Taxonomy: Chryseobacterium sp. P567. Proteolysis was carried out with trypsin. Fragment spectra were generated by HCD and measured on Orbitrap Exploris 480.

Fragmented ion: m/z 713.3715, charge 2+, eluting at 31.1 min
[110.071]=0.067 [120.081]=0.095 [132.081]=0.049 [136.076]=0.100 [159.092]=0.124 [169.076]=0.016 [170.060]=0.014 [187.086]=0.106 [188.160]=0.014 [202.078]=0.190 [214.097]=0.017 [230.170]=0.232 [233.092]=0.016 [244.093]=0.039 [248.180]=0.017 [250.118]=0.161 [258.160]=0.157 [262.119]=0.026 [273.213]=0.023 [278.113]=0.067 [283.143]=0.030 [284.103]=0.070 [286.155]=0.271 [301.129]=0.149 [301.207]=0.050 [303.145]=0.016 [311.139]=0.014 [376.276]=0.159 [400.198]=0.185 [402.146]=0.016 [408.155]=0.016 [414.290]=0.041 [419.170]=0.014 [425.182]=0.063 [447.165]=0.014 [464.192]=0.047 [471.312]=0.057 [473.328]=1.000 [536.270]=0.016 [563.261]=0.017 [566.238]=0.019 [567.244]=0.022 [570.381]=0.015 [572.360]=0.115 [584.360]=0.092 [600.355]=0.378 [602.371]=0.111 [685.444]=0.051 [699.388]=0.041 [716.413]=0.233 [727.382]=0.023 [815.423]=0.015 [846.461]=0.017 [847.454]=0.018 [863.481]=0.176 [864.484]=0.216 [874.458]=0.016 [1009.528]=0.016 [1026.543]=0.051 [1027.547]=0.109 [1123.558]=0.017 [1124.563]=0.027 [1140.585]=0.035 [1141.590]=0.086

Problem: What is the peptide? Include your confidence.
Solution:
- VWNYFNEPK(+229.16) (high, 99%)

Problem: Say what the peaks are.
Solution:
120.081  imm. F
136.076  imm. Y
159.092  imm. W
230.170  whole tag
244.093  int. NE
250.118  int. NY-CO
258.160  a_2
262.119  int. FN
278.113  int. NY
283.143  int. YF-CO
286.155  b_2
301.129  int. WN
311.139  int. YF
376.276  y_1
400.198  b_3
425.182  int. NYF
464.192  int. WNY
473.328  y_2
563.261  b_4
584.360  y_3-H2O
602.371  y_3
699.388  y_4-NH3
716.413  y_4
846.461  y_5-NH3
863.481  y_5
1009.528  y_6-NH3
1026.543  y_6
1123.558  y_7-NH3
1140.585  y_7

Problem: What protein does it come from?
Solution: Activator of HSP90 ATPase (EG352_05930, A0A1Z3W1S7, Chryseobacterium indologenes), residues 17 to 25 (not unique: other genes encoding it, 1).

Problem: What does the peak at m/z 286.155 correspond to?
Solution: The peak at m/z 286.155 is the ion b_2, which here means the first 2 residues (VW), charge 1+.